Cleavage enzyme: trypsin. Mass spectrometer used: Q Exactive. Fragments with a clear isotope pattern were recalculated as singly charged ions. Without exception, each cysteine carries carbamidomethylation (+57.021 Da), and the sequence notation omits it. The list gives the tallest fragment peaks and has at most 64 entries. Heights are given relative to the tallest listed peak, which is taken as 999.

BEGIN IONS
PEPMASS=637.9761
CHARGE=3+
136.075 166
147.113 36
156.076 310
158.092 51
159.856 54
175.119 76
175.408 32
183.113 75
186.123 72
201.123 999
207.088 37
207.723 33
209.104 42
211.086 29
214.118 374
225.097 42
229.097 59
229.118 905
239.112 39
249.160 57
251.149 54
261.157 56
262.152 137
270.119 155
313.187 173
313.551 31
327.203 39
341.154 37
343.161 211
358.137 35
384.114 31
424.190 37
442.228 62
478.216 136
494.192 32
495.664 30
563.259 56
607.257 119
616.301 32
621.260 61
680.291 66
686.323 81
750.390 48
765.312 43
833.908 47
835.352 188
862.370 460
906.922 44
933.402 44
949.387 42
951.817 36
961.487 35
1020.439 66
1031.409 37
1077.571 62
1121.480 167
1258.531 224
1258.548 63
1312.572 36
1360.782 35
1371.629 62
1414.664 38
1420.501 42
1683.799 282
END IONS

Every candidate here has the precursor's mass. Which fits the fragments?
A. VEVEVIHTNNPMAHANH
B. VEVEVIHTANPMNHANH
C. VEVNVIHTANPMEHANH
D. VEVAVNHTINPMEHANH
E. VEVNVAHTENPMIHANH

Option C. The counts of b and y ions that match are 8 for A, 7 for B, 17 for C, 11 for D and 10 for E.

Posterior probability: 0.98
Explained peaks: 156.076: y_1 | 270.119: y_2 | 341.154: y_3 | 478.216: y_4 | 607.257: y_5 | 835.352: y_7 | 949.387: y_8 | 1020.439: y_9 | 1121.480: y_10 | 1258.531: y_11 | 1371.629: y_12 | 686.323: y_12 2+ | 1683.799: y_15 | 906.922: y_16 2+ | 229.118: b_2 | 442.228: b_4 | 1077.571: b_10 | 621.260: y_11-NH3 2+ | 201.123: a_2 | 186.123: int VN-CO | 209.104: int HA | 214.118: int VN | 239.112: int HT | 251.149: int IH | 313.187: int VNV | 327.203: int NVI | 343.161: int EVN | 424.190: int HTAN